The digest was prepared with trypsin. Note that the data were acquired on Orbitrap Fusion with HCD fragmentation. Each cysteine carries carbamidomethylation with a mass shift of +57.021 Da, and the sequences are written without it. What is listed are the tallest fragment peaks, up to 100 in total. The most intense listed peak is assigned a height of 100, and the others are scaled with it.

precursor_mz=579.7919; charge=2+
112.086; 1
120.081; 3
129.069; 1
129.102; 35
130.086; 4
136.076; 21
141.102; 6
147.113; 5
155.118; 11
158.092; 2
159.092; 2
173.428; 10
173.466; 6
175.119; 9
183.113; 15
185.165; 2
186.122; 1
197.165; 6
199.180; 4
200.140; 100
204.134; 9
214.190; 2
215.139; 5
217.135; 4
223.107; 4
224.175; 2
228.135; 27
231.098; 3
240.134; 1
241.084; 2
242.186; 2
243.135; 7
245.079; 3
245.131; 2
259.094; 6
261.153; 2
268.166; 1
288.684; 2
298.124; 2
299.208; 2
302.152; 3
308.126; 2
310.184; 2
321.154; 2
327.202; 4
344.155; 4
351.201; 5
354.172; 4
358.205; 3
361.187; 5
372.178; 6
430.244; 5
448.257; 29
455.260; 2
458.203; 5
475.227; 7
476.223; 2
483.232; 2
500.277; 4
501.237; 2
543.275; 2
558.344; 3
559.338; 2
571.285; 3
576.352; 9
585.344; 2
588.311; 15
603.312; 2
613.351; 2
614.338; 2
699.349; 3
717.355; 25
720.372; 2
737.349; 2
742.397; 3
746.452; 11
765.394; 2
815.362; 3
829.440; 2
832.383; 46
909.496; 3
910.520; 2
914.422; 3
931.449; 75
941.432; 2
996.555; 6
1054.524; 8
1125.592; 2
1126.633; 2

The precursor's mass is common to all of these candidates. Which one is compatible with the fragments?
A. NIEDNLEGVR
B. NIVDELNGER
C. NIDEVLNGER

Selected: B, NIVDELNGER. Matching the b and y ions to the spectrum gives 3 for A, 9 for B and 6 for C.

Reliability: secure
Ions assigned: 175.119 -> y1; 361.187 -> y3; 475.227 -> y4; 588.311 -> y5; 717.355 -> y6; 832.383 -> y7; 931.449 -> y8; 228.135 -> b2; 327.202 -> b3; 158.092 -> y1-NH3; 344.155 -> y3-NH3; 458.203 -> y4-NH3; 699.349 -> y6-H2O; 815.362 -> y7-NH3; 914.422 -> y8-NH3; 200.140 -> a2; 299.208 -> a3; 215.139 -> internal-EL-CO; 243.135 -> internal-EL; 245.079 -> internal-DE; 112.086 -> imm(R-NH3)